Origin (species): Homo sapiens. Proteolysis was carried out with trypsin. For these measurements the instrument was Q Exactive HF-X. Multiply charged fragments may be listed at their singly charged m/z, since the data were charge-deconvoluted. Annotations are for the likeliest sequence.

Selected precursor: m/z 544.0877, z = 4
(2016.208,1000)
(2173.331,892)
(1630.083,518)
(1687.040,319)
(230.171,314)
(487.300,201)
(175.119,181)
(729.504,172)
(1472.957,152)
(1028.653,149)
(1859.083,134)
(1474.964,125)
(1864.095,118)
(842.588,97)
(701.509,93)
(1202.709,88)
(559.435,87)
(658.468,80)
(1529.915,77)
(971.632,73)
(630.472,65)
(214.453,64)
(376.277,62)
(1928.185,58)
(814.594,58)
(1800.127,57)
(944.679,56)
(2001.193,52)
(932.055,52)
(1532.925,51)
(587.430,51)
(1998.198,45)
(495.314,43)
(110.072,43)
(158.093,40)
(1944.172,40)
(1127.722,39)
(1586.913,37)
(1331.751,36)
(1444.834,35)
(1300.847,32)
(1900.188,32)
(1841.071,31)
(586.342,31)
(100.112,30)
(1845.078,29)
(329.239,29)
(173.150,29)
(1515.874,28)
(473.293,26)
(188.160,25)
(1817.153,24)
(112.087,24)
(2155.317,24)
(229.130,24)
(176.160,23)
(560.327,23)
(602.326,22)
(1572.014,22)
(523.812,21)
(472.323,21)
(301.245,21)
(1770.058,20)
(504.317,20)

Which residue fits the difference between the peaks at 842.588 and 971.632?
Spacing 129.044 -> glutamate (E), residue mass 129.043.

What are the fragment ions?
175.119 is y1 +R, 487.300 is y4 +LQA, 602.326 is y5 +D, 523.812 is y7²⁺ +SK[+229.1629], 1202.709 is y9 +GV, 1331.751 is y10 +E, 1444.834 is y11 +L, 1515.874 is y12 +A, 1586.913 is y13 +A, 587.430 is b1 +[+229.1629]-K[+229.1629], 658.468 is b2 +A, 729.504 is b3 +A, 842.588 is b4 +L, 971.632 is b5 +E, 1028.653 is b6 +G, 1127.722 is b7 +V, 1572.014 is b9 +SK[+229.1629], 1687.040 is b10 +D, 1800.127 is b11 +L, 1928.185 is b12 +Q, 158.093 is y1-NH3, 229.130 is y2-NH3, 559.435 is a1, 630.472 is a2, 701.509 is a3, 814.594 is a4, 1900.188 is a12, 2173.331 is precursor, 560.327 is internal SK[+229.1629]D, 112.087 is immonium R-NH3, 230.171 is tag ion

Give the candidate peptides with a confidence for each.
[+229.1629]-K[+229.1629]AALEGVSK[+229.1629]DLQAR (0.99)

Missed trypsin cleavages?
2, after K1 and K9.

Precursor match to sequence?
That is an error of +0.8 ppm, since the calculated m/z is 544.0872.

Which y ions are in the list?
y1, y4, y5, y7, y9, y10, y11, y12 and y13.